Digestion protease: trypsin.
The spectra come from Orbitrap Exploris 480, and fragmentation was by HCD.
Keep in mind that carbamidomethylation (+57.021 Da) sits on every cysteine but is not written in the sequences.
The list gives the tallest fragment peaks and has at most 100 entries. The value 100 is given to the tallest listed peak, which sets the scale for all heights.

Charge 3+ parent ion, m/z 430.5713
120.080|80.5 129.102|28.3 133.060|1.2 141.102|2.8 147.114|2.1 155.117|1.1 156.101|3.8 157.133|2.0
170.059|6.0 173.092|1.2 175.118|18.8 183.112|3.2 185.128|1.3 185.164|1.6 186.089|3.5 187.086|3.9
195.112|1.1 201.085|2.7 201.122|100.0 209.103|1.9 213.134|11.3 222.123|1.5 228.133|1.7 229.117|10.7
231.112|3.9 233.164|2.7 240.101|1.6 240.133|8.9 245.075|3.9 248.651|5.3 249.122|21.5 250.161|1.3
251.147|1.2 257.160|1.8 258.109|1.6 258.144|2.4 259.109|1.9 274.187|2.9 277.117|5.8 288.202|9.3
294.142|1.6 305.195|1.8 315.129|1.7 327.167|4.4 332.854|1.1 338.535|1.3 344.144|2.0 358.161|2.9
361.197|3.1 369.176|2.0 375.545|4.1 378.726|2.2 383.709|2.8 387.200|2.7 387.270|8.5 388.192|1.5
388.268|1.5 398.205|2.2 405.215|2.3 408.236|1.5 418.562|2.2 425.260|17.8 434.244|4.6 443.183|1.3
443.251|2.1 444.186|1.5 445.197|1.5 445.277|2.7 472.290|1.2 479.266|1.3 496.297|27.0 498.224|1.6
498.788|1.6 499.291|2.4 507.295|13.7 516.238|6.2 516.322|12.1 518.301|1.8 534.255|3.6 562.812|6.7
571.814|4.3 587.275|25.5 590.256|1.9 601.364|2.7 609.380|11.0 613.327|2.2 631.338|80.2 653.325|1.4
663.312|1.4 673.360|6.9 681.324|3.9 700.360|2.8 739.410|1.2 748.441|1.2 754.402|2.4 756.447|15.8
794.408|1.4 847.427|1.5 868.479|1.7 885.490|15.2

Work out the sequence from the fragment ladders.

For the precursor at m/z 430.5713 in charge state 3+, the neutral mass is 1288.692 Da.

y-ion series, C-terminus onward, starting at 19.018 (water plus a proton):
y1 175.118: +156.100 = R
y2 288.202: +113.084 = L/I
y3 425.260: +137.058 = H
y4 496.297: +71.037 = A
y5 609.380: +113.083 = L/I
y6 756.447: +147.067 = F
y7 885.490: +129.043 = E
Whole peptide (MH+) minus the last y ion: 404.21 = a stretch of undetermined residues

The b series is read from the N-terminus and starts from a proton (1.007):
b2 277.117: +276.110 = a gap consistent with E + F
b3 405.215: +128.098 = K
b4 534.255: +129.040 = E
b5 681.324: +147.069 = F
b6 794.408: +113.084 = L/I

That gives [gap 276.110]KEFLAHLR; these steps do not settle the rest. Each L may be isoleucine.

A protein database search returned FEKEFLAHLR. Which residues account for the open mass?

FE weighs 276.111, for the gap of 276.110.
Peptide mass: 1288.693 Da (calculated).

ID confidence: firm
Peak annotations: {"120.08": "imm. F", "496.30": "y4", "249.12": "a2", "175.12": "y1", "425.26": "y3", "756.45": "y6", "885.49": "y7", "507.30": "y8 2+", "213.13": "y3 2+", "609.38": "y5", "288.20": "y2", "240.13": "EK-H2O internal", "562.81": "y9-H2O 2+", "516.24": "b4-H2O", "277.12": "b2", "248.65": "y4 2+", "434.24": "y7-H2O 2+", "571.81": "y9 2+", "681.32": "b5", "534.26": "b4", "387.20": "b3-H2O", "258.14": "EK internal", "405.22": "b3", "378.73": "y6 2+", "443.25": "y7 2+", "157.13": "LA-CO internal", "259.11": "b2-H2O", "209.10": "AH internal", "305.20": "y5 2+", "498.79": "y8-NH3 2+", "408.24": "y3-NH3", "388.19": "b3-NH3", "847.43": "b7-H2O", "794.41": "b6", "663.31": "b5-H2O", "653.33": "a5", "479.27": "y4-NH3", "185.13": "LA internal", "338.54": "y8 3+", "251.15": "HL internal"}